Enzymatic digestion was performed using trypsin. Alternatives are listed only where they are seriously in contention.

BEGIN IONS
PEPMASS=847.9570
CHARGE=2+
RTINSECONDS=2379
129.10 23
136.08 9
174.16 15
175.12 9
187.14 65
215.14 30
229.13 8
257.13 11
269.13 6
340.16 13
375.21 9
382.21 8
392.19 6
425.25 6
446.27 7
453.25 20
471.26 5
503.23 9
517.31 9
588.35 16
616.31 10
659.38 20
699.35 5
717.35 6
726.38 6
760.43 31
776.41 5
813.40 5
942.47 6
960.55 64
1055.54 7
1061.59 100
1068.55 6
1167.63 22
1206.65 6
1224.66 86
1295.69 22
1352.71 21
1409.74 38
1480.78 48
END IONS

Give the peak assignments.
y1 175.12, y4 446.27, y5 517.31, y6 588.35, y7 659.38, y8 760.43, y10 960.55, y11 1061.59, y12 1224.66, y13 1295.69, y14 1352.71, y15 1409.74, y16 1480.78, b2 215.14, b6 471.26, y12-18 1206.65, b5-18 382.21, b6-18 453.25, b7-18 616.31, b8-18 717.35, a2 187.14, imm(Y) 136.08

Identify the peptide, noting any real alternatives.
- TIAGGAYTLSTAAAATVR, very high

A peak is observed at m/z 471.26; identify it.
At m/z 471.26 the ion is b6, which denotes the first 6 residues (TIAGGA), charge 1+.

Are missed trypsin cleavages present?
No, none.

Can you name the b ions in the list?
b2 and b6.